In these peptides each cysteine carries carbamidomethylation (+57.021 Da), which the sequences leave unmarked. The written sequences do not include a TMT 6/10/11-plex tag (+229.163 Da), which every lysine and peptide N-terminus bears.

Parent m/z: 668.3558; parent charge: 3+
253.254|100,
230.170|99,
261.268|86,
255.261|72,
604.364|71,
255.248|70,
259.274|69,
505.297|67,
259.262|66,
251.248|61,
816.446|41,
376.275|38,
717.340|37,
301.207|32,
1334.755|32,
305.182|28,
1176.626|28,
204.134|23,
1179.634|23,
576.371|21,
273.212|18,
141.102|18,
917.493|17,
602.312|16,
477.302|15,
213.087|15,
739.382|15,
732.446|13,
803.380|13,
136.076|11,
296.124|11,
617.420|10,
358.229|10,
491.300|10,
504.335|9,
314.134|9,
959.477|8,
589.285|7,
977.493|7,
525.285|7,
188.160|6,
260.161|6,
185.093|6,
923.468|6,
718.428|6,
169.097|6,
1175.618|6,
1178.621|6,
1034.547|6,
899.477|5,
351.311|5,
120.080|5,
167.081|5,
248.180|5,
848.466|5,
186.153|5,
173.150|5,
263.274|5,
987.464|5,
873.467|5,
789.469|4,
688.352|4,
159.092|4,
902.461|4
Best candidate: M(+15.99)PDVDPSVQANLDK (90%)
Elemental formula: C80[13C]8H145N19[15N]2O29S | Calculated monoisotopic mass: 2002.0447 Da | Share of listed intensity explained: 15% | Cleavages seen: 8 of 13 | Order taken from the database: M1-D3, P6-S7, V8-Q9, N11-L12
Marked peaks: 376.275: y1, 491.300: y2, 718.428: y4, 789.469: y5, 589.285: b3, 688.352: b4, 803.380: b5, 987.464: b7, 525.285: b3-CH4SO, 739.382: b5-CH4SO, 923.468: b7-CH4SO, 230.170: intact tag

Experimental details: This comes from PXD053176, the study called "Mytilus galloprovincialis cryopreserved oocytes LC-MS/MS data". Sample organism: Mytilus galloprovincialis. Sample conditions: material: oocytes; multiplexed conditions: seawater control, DMSO 1.5 M, ethylene glycol 1.5 M, each cryoprotectant with flash freezing or monitored slow freezing; fraction: 4. Protease for the digest: trypsin. Analysis was carried out on LTQ Orbitrap Elite.